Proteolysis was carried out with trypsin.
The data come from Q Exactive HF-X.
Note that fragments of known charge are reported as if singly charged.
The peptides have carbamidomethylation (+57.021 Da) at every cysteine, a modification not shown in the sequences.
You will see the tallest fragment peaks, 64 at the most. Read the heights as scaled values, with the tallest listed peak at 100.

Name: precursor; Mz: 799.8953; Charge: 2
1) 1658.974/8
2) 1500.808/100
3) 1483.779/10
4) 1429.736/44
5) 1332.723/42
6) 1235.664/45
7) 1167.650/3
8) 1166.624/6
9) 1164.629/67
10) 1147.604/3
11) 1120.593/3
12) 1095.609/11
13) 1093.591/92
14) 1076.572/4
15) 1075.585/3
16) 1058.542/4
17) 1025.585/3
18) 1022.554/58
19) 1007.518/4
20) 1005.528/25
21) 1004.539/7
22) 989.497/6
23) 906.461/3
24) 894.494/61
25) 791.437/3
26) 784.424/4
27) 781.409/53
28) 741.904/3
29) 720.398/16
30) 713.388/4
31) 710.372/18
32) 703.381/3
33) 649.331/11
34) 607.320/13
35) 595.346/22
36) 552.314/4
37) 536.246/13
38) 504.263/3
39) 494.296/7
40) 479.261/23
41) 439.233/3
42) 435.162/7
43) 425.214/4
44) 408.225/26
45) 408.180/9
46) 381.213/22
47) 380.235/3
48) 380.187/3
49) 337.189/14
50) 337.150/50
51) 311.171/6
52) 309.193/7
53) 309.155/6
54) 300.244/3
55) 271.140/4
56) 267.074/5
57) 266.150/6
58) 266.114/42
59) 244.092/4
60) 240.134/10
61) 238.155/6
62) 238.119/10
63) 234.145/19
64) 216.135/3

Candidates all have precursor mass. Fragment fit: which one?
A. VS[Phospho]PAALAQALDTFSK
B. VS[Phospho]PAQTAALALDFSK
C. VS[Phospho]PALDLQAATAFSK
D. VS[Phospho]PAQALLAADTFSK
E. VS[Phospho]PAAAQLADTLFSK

VS[Phospho]PAAAQLADTLFSK, labeled E.

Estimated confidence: almost certain
Ion assignments: 1093.591 = y10 | 1164.629 = y11 | 894.494 = y8 | 1022.554 = y9 | 781.409 = y7 | 1235.664 = y12 | 1332.723 = y13 | 408.225 = b5-H3PO4 | 1005.528 = y9-NH3 | 479.261 = b6-H3PO4 | 381.213 = y3 | 595.346 = y5 | 234.145 = y2 | 710.372 = y6 | 720.398 = b8-H3PO4 | 337.189 = b4-H3PO4 | 607.320 = b7-H3PO4 | 240.134 = int(PAA) | 494.296 = y4 | 1004.539 = y9-H2O | 435.162 = b4 | 266.150 = b3-H3PO4 | 311.171 = int(PAAA) | 267.074 = b2 | 1007.518 = b11-H3PO4 | 271.140 = int(AAQ) | 552.314 = int(PAAAQL) | 1076.572 = y10-NH3 | 1075.585 = y10-H2O | 439.233 = y8-NH3++ | 791.437 = b9-H3PO4 | 216.135 = y2-H2O | 1120.593 = b12-H3PO4 | 1147.604 = y11-NH3 | 906.461 = b10-H3PO4